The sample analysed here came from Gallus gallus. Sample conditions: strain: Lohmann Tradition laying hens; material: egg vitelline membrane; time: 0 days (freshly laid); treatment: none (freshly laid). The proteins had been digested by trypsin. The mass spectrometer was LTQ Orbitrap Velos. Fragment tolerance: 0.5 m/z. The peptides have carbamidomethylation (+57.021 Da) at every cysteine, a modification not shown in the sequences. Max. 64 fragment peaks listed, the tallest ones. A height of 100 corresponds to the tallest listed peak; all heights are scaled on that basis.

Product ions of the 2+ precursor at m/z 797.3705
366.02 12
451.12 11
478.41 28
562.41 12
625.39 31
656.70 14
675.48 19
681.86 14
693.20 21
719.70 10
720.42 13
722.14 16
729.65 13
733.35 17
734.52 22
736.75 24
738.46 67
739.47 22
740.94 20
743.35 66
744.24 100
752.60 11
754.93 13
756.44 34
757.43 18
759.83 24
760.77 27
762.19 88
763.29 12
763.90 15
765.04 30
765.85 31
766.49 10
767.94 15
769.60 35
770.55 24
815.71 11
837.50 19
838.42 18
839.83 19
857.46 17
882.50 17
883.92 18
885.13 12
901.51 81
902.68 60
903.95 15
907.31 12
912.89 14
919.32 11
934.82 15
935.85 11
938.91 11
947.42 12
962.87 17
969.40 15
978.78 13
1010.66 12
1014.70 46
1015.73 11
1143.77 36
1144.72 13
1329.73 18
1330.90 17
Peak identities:
- y4, 478.41
- y5, 625.39
- y6, 738.46
- y7, 901.51
- y8, 1014.70
- y9, 1143.77
- y11, 1329.73
- b6, 693.20
- b8, 969.40
- y6-H2O, 720.42
- b5-H2O, 562.41
- b6-H2O, 675.48
- y6 isotope, 739.47
- y8 isotope, 1015.73
- y9 isotope, 1144.72
- y11 isotope, 1330.90
Match: YTGEELYLM(ox)TTEK
Probability: 99%
Modifications: oxidation on M9; Precursor mass error: -1.0 ppm; Bond coverage: 7 of 12; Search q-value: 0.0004; From protein: Apolipoprotein B (APOB, P11682); Protein's organism: Gallus gallus; Measured neutral mass: 1592.726 Da